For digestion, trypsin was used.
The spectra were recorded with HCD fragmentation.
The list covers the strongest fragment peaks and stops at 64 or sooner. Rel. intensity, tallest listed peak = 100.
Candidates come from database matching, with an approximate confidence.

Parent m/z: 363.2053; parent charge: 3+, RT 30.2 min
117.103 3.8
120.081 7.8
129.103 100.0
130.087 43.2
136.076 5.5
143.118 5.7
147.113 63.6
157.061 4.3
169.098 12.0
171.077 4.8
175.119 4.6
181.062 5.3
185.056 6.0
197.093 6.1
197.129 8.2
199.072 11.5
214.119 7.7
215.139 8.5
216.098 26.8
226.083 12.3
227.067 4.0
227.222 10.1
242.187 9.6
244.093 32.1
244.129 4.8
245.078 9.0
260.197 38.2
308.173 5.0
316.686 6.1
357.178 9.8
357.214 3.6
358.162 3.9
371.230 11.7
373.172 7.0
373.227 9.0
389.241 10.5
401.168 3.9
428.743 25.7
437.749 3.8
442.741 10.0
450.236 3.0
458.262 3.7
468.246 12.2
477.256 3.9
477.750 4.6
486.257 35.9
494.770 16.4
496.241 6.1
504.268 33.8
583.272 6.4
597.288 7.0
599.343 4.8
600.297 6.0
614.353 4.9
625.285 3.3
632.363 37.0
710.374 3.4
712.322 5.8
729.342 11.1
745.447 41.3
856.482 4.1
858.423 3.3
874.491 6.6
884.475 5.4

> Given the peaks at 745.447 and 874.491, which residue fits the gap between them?
A residue mass of 129.043, that of glutamate (E), matches the observed gap of 129.044.

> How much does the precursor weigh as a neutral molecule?
(m/z − 1.00728) × 3 = 1086.594 Da.

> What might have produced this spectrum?
VNELKDELK
Match probability: 99%

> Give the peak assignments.
129.10 is y1-H2O, 130.09 is y1-NH3, 147.11 is y1, 197.09 is b2-NH3, 214.12 is b2, 216.10 is int(NE-CO), 226.08 is int(NE-H2O), 227.07 is int(DE-H2O), 242.19 is y2-H2O, 244.09 is int(NE), 244.13 is int(KD), 245.08 is int(DE), 260.20 is y2, 308.17 is y5-NH3 2+, 316.69 is y5 2+, 357.18 is int(NEL), 357.21 is int(LKD), 358.16 is int(DEL), 371.23 is y3-H2O, 373.17 is int(KDE), 373.23 is y6 2+, 389.24 is y3, 428.74 is y7-H2O 2+, 437.75 is y7 2+, 486.26 is y4-H2O, 494.77 is y8 2+, 504.27 is y4, 614.35 is y5-H2O, 632.36 is y5, 745.45 is y6, 856.48 is y7-H2O, 874.49 is y7

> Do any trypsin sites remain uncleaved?
1 (after K5).

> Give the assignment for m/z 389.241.
The peak at m/z 389.241 is the ion y3, which here means the last 3 residues (ELK), charge 1+.

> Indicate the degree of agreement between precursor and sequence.
Calculated m/z: 363.2046; error: +1.8 ppm.

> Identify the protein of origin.
Heterogeneous nuclear ribonucleoprotein U (hnrnpub, Q5RHQ7), residues 11 to 19; the same sequence is also encoded elsewhere (other genes: 1).